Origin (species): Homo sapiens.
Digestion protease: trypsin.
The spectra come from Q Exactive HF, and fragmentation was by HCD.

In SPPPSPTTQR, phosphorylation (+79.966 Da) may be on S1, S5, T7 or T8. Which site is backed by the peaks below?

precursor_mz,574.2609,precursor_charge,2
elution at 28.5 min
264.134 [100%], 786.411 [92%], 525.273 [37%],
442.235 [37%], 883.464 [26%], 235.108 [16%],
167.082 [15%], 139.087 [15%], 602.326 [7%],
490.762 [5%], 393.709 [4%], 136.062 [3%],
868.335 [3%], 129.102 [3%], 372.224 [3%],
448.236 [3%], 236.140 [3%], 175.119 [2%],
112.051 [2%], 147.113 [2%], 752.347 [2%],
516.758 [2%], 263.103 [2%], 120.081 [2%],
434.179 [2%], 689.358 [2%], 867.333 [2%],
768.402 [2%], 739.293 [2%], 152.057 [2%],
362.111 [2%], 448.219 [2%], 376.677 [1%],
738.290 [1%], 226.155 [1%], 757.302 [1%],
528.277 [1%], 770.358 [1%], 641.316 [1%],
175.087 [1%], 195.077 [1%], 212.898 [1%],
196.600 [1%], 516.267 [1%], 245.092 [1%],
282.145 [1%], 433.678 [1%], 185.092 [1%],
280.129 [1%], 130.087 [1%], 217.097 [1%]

The modification is placed on S1, which gives S[Phospho]PPPSPTTQR. S1 fits y(8)(2+) at 442.235, y(7) at 786.411 and y(8) at 883.464; the alternative, S5, fails to. y(8)(2+) at 442.235, y(7) at 786.411 and y(8) at 883.464 can be explained by S1 but not by T7. Ion evidence (y(8)(2+) at 442.235, y(7) at 786.411 and y(8) at 883.464) fits S1, not T8.

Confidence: near certain, 99%
Fragment matches: {"b(2)-H3PO4": 167.08, "y(1)": 175.12, "int(PS)": 185.09, "b(3)-H3PO4": 264.13, "int(PPS)": 282.15, "b(3)": 362.11, "y(7)(2+)": 393.71, "y(8)(2+)": 442.24, "b(5)-H3PO4": 448.22, "y(9)(2+)": 490.76, "precursor-H3PO4(2+)": 525.27, "y(5)": 602.33, "y(6)": 689.36, "y(7)-H2O": 768.40, "y(7)": 786.41, "y(8)": 883.46}